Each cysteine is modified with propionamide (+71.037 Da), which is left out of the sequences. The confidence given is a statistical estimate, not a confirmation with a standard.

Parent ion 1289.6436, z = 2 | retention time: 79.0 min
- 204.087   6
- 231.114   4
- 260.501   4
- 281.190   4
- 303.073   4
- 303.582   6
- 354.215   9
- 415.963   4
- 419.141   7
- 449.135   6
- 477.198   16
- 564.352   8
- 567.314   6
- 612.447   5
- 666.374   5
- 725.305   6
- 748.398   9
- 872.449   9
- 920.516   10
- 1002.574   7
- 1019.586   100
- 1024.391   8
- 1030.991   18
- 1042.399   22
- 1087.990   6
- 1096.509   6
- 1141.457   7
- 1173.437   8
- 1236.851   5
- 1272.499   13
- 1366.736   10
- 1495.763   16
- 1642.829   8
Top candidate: KGPAPLNLEVPSYEFTSDDMVIVG - strong, 90%
Calculated monoisotopic mass: 2577.2673 Da
Mass error: +2.1 ppm
Matched intensity: 70%
Bond coverage: 10 of 23
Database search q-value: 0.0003
Residues the ladder does not order: K1-A4, P5-L6, N7-E9, P11-Y13, S17-D19, V21-G24
Fragment annotation: internal MV 231.114; b4 354.215; internal TSDD 419.141; internal SDDM 449.135; internal PSYE 477.198; b6 564.352; internal PLNLE 567.314; b14 2+ 748.398; b16 2+ 872.449; b9 920.516; b10-NH3 1002.574; b10 1019.586; b19 2+ 1030.991; b20-NH3 2+ 1087.990; b20 2+ 1096.509; b13 1366.736; b14 1495.763; b15 1642.829

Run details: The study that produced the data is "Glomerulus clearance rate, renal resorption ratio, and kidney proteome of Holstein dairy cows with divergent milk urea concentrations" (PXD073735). The sample material stems from Bos taurus. The sample: strain: German Holstein; material: kidney cortex and medulla; medium: total mixed ration, 15% crude protein. Enzyme: trypsin. The peptides were measured on Q Exactive HF.